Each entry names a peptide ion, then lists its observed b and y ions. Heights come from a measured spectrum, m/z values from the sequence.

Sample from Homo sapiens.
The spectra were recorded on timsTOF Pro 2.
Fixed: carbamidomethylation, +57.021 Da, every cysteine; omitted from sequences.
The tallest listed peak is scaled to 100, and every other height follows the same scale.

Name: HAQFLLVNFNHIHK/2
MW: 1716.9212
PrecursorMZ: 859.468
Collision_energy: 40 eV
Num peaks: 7
597.314 68 b5
809.467 72 b7
909.469 100 y7
1121.621 68 y9
1381.774 10 y11
1434.764 50 b12
1509.833 73 y12

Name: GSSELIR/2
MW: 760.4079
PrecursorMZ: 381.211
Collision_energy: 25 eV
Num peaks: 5
288.203 45 y2
401.287 100 y3
530.330 67 y4
617.362 42 y5
704.394 32 y6

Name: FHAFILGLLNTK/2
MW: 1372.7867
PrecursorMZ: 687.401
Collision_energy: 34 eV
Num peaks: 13
285.135 90 b2
356.172 100 b3
362.203 44 y3
475.287 57 y4
616.324 50 b5
645.393 73 y6
758.477 77 y7
786.430 8 b7
871.561 39 y8
899.514 39 b8
1018.630 53 y9
1089.667 50 y10
1126.641 86 b10

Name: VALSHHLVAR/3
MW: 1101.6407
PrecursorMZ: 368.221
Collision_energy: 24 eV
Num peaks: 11
246.156 93 y2
345.224 75 y3
366.717 94 y6²⁺
410.233 81 y7²⁺
458.309 97 y4
466.775 99 y8²⁺
502.293 73 y9²⁺
595.367 100 y5
645.347 46 b6
732.426 79 y6
819.458 70 y7

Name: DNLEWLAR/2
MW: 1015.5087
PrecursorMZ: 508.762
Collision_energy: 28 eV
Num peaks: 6
230.077 43 b2
359.240 58 y3
545.319 92 y4
658.283 42 b5
674.362 100 y5
787.446 64 y6

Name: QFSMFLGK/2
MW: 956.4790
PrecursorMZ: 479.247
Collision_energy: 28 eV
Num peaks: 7
317.218 39 y3
363.166 44 b3
464.287 100 y4
595.327 5 y5
682.359 52 y6
754.359 9 b6
829.428 15 y7

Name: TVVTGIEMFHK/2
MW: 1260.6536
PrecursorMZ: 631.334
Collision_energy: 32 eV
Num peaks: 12
201.123 47 b2
284.172 55 y2
300.192 58 b3
401.239 44 b4
431.240 23 y3
562.281 34 y4
691.323 47 y5
804.407 56 y6
831.428 54 b8
861.429 74 y7
962.476 100 y8
1061.545 68 y9

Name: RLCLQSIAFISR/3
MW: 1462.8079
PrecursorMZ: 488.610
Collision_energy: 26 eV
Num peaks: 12
375.235 25 y3
379.703 5 b6²⁺
430.223 76 b3
522.303 95 y4
543.307 60 b4
593.341 100 y5
671.366 59 b5
706.425 29 y6
758.398 58 b6
793.457 73 y7
871.482 52 b7
942.519 61 b8